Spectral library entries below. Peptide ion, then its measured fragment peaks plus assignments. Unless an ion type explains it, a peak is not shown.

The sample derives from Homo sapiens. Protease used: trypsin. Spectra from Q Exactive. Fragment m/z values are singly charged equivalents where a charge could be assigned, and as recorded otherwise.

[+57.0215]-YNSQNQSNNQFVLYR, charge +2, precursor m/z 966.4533
m=136.075 h=4.86 [immonium Y];
m=175.119 h=23.63 [y1];
m=193.097 h=100.00 [a1];
m=216.097 h=4.04 [SQ internal];
m=307.137 h=4.42 [a2];
m=335.134 h=29.66 [b2];
m=338.182 h=33.52 [y2];
m=404.159 h=4.49 [b3-H2O];
m=422.167 h=15.05 [b3];
m=451.266 h=51.95 [y3];
m=550.333 h=22.46 [y4];
m=697.405 h=9.35 [y5];
m=792.326 h=5.74 [b6];
m=939.493 h=7.49 [y7];
m=1053.544 h=17.77 [y8];
m=1140.589 h=36.87 [y9];
m=1268.628 h=9.39 [y10];
m=1382.682 h=26.44 [y11];
m=1510.737 h=7.53 [y12];
m=1597.770 h=35.79 [y13];
m=1711.804 h=5.54 [y14]
Match probability: 85%